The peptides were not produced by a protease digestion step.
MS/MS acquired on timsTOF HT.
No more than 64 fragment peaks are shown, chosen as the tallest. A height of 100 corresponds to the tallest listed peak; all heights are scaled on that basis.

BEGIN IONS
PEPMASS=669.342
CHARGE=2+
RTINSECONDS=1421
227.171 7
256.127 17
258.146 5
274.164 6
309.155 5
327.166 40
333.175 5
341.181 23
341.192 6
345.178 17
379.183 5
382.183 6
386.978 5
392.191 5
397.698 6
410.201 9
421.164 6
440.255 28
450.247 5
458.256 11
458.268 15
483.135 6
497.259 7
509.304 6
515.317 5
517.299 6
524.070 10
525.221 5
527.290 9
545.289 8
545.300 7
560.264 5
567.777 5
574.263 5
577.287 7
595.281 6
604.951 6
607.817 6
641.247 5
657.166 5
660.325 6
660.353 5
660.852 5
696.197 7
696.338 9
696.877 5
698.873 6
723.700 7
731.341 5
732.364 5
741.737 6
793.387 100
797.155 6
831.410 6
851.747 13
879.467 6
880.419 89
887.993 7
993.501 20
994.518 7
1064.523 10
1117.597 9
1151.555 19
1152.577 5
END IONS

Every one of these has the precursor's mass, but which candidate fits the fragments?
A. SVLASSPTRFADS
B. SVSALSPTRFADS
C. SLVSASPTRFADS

Candidate B: SVSALSPTRFADS. Matched ions (b and y): 9 for A, 13 for B and 8 for C.

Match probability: 0.99
Fragment ions: 595.281: y5+, 696.338: y6+, 793.387: y7+, 880.419: y8+, 993.501: y9+, 497.259: y9++, 1064.523: y10+, 1151.555: y11+, 345.178: b4+, 458.256: b5+, 545.289: b6+, 450.247: b9++, 1117.597: b11+, 421.164: y4-H2O+, 567.777: y11-NH3++, 256.127: b3-H2O+, 327.166: b4-H2O+, 440.255: b5-H2O+, 527.290: b6-H2O+, 607.817: b12-H2O++, 517.299: a6+, 660.325: p-H2O++, 258.146: internal-VSA